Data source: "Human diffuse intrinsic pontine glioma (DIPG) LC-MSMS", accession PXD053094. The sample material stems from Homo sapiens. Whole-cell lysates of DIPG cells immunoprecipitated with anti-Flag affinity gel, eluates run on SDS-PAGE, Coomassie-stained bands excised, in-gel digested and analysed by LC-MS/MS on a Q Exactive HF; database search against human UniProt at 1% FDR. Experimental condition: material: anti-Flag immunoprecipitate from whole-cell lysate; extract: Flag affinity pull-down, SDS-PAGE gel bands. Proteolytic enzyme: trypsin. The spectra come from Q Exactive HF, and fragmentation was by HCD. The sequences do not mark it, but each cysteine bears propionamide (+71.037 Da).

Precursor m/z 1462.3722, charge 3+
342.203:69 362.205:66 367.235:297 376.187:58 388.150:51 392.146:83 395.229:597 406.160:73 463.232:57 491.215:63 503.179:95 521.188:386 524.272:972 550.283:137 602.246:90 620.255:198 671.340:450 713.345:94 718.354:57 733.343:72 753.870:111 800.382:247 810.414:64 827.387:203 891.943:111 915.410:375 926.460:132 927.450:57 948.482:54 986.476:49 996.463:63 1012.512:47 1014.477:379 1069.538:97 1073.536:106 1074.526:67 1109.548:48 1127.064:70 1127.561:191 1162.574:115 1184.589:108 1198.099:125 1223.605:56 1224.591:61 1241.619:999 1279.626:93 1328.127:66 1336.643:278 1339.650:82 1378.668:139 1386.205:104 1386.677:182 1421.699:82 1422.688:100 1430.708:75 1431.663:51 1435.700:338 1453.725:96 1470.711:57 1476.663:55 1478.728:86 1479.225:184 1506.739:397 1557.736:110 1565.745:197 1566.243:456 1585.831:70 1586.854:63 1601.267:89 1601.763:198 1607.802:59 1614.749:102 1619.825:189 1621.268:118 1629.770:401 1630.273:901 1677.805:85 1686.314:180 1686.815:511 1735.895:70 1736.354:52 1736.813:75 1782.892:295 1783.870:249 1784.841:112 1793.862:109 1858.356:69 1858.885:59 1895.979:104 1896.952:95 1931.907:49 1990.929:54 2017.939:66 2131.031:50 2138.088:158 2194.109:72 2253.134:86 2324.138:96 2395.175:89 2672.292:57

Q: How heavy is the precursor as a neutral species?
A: It comes to 4384.095 Da, via (m/z − 1.00728) × 3.

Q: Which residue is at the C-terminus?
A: Lysine, symbol K.

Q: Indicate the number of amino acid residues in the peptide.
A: 40 residues.

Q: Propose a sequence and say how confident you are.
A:
1) [-17.0265]-QALVEFEDVLGACNAVNYAADNQIYIAGHPAFVNYSTSQK (99%)

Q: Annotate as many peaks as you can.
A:
* 1241.62 = y11
* 524.27 = b5
* 1630.27 = y30^2+i
* 395.23 = b4
* 1686.82 = y31^2+i
* 1566.24 = y28^2+i
* 671.34 = b6
* 1629.77 = y30^2
* 1506.74 = y14
* 521.19 = EFED internal
* 1014.48 = b9
* 915.41 = b8
* 1435.70 = y13
* 367.24 = a4
* 1782.89 = y16
* 1336.64 = y24^2
* 800.38 = b7
* 827.39 = y7
* 1601.76 = y29^2+i
* 1565.75 = y28^2
* 1127.56 = b10
* 1619.83 = y15
* 1479.23 = y27^2+i
* 1686.31 = y31^2
* 2138.09 = y19
* 1378.67 = y12
* 550.28 = y5
* 926.46 = y8
* 1198.10 = y22^2
* 1621.27 = b30^2
* 1162.57 = y21^2
* 1784.84 = y33-NH3^2
* 753.87 = y14^2
* 891.94 = y16^2
* 1184.59 = b11
* 1073.54 = y9
* 1895.98 = y17
* 1614.75 = b15
* 1069.54 = y19^2
* 2324.14 = y21
* 713.35 = y6
* 1279.63 = y23^2
* 1601.27 = y29^2
* 2395.18 = y22
* 1478.73 = y27^2
* 2253.13 = y20
* 1677.81 = y31-NH3^2
* 392.15 = FED internal
* 1421.70 = y26^2
* 406.16 = EFE internal
* 1127.06 = y20^2
* 342.20 = LVE internal
* 362.21 = y3
* 1328.13 = y24-NH3^2
* 810.41 = y15^2
* 996.46 = b9-H2O
* 491.22 = FEDV internal
* 1224.59 = y11-NH3
* 376.19 = VEF internal
* 2672.29 = y24
* 718.35 = y13^2
* 1223.61 = y11-H2O
* 1990.93 = b18
* 948.48 = y17^2
* 388.15 = EFE-H2O internal
* 1109.55 = b10-H2O
* 1012.51 = y18^2

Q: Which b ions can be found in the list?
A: b4, b5, b6, b7, b8, b9, b10, b11, b15, b18 and b30.

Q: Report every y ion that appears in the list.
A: y3, y5, y6, y7, y8, y9, y11, y12, y13, y14, y15, y16, y17, y18, y19, y20, y21, y22, y23, y24, y26, y27, y28, y29, y30 and y31.

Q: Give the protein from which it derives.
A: Heterogeneous nuclear ribonucleoprotein L (HNRNPL, P14866), residues 139 to 178.